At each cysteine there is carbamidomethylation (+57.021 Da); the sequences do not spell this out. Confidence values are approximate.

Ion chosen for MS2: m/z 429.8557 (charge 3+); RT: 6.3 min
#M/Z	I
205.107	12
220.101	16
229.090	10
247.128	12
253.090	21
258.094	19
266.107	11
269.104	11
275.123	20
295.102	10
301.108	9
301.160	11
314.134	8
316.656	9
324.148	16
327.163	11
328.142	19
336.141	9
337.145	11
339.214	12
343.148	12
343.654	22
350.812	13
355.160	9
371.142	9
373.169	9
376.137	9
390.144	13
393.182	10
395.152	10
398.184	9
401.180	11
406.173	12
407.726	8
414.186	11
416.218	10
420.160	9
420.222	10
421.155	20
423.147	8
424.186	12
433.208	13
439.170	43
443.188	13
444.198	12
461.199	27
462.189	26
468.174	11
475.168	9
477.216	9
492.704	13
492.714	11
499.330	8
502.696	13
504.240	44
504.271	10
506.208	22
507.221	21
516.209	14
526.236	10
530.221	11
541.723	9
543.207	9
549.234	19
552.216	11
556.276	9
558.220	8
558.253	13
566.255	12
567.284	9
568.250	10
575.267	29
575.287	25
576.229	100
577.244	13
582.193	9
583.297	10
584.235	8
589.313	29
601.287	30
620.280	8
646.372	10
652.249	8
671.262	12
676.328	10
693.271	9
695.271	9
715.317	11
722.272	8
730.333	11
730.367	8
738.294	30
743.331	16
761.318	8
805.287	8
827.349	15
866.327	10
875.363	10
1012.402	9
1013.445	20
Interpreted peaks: 229.090 int GGN, 247.128 a2, 275.123 b2, 373.169 y3-NH3, 414.186 y8(2+), 424.186 parent-NH3(3+), 433.208 a3, 439.170 int HWD, 443.188 b3-H2O, 461.199 b3, 504.240 y5, 507.221 y9(2+), 558.220 b4-H2O, 558.253 y6-NH3, 575.287 y6, 576.229 b4, 695.271 b5-H2O, 827.349 y8, 1012.402 b9, 1013.445 y9
Best match: HHWDHAGGNEK [confident]
PTMs: none
Chemical formula: C55H74N20O17
Bond coverage: 6 of 10
From protein: Hydroxyacylglutathione hydrolase, mitochondrial (HAGH, Q16775)
Precursor neutral mass: 1286.545 Da
Specificity: one end was not made by the enzyme

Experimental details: Organism: Homo sapiens. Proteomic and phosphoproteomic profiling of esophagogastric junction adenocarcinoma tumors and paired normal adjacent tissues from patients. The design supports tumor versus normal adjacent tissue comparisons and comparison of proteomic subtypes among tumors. Sample details: material: esophagogastric junction tissue. The proteins had been digested by trypsin. Instrument | autoflex.